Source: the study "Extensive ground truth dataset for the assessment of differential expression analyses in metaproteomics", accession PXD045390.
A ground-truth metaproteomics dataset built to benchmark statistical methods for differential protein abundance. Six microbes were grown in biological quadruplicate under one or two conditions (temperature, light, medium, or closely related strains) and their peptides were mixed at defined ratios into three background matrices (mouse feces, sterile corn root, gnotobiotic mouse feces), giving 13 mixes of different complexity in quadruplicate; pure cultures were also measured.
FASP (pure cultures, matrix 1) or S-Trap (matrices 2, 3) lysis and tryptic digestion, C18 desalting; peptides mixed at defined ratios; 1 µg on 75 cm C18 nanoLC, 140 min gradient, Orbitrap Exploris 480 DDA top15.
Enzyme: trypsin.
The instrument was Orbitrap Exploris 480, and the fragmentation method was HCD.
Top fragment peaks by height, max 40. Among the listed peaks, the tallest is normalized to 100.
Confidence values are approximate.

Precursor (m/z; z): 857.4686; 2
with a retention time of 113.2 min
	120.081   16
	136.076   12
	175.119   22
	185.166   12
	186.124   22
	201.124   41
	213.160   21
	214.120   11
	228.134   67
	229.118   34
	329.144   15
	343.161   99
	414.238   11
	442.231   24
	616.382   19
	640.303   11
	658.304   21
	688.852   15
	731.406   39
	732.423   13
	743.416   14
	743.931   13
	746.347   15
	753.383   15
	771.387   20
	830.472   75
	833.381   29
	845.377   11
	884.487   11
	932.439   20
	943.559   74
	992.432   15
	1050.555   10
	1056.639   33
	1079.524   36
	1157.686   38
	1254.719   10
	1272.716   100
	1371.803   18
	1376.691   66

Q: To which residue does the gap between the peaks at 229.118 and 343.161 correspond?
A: A gap of 114.043 fits asparagine (N), residue mass 114.043.

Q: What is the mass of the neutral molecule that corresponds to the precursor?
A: Subtract 1.00728 from the m/z and multiply the result by 2: 1712.923 Da.

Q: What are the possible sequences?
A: DINVDTLIVDEALKR
How sure: almost certain

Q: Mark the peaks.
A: y11 1272.72, b3 343.16, y7 830.47, y8 943.56, internal-IN 228.13, a2 201.12, y6 731.41, y10 1157.69, b2 229.12, y9 1056.64, b4 442.23, y1 175.12, internal-NV-CO 186.12, b6 658.30, internal-IV 213.16, b7 771.39, y5 616.38, y12 1371.80, b7-H2O 753.38, internal-NVD 329.14, y13++ 743.42, internal-IV-CO 185.17, internal-NV 214.12, b6-H2O 640.30, y11-H2O 1254.72

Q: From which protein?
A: 3-oxoacyl-ACP synthase (A4U53_08160, A0A179BAI2, Rhizobium leguminosarum), residues 113 to 127 (other genes whose proteins hold it: 17).

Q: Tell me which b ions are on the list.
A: b2, b3, b4, b6 and b7.

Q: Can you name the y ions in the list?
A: y1, y5, y6, y7, y8, y9, y10, y11, y12 and y13.